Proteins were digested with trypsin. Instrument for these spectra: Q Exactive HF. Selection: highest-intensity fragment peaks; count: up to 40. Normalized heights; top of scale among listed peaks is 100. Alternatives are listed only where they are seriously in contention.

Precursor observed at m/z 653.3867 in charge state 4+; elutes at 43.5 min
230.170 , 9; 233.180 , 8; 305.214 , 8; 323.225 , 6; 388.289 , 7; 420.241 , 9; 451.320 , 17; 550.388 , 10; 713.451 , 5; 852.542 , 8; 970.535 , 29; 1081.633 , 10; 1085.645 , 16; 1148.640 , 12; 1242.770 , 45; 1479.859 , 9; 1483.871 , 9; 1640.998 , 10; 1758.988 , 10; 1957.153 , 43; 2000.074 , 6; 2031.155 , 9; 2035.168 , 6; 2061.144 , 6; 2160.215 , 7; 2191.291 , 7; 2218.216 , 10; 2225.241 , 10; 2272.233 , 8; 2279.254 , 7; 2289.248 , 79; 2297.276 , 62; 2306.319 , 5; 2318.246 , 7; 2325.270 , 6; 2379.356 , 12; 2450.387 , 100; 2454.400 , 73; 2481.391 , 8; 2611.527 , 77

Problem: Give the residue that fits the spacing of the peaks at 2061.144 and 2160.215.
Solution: A difference of 99.071 is observed; it matches valine (V), residue mass 99.068.

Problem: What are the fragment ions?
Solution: 970.535 y5, 451.320 y1, 550.388 y2, 1640.998 b6, 1758.988 y9, 420.241 b1, 305.214 whole tag, 852.542 b2, 2191.291 y10, 2160.215 b10, 2061.144 b9, 713.451 y3

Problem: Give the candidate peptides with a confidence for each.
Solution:
1. (+304.21)-DK(+304.21)PVC(+57.02)K(+304.21)PC(+57.02)YVK(+304.21), 99%

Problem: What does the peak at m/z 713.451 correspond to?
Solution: Ion y3 is the peak at m/z 713.451: the last 3 residues (YVK), charge 1+.